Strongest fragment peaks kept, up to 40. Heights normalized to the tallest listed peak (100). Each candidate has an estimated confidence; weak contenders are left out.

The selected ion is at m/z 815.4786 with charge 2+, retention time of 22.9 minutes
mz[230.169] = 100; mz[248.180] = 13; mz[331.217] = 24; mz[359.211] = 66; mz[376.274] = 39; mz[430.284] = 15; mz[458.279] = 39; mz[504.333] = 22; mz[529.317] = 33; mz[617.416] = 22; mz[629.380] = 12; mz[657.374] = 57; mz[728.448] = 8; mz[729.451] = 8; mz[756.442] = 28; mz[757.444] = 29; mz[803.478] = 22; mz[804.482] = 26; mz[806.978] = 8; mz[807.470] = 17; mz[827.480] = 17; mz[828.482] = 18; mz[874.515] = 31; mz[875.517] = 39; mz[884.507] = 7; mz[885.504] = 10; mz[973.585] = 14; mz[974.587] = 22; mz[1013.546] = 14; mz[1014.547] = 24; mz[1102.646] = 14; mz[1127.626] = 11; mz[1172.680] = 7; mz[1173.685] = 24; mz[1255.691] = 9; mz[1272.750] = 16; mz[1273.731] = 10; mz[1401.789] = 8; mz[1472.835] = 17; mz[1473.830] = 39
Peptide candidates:
#1 (tmt)-EVAQVAGELQK(tmt): very high, 99%
Mods: a TMT 6/10/11-plex tag on the N-terminus and a TMT 6/10/11-plex tag on K11
Molecular formula: C66[13C]8H126N16[15N]2O22
Theoretical neutral mass: 1628.9503 Da
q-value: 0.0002
Fragment matches:
230.17  tag ion
331.22  a_1
359.21  b_1
376.27  y_1
430.28  a_2
458.28  b_2
504.33  y_2
529.32  b_3
617.42  y_3
629.38  a_4
657.37  b_4
728.45  y_4-18
756.44  b_5
803.48  y_5
827.48  b_6
874.52  y_6
884.51  b_7
973.59  y_7
1013.55  b_8
1172.68  y_9

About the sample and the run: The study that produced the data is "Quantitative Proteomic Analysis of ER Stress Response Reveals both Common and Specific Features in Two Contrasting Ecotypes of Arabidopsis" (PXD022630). Organism of origin: Arabidopsis thaliana. Experimental condition: material: whole seedlings. Enzymatic digestion was performed using trypsin. These are HCD spectra acquired on Q Exactive.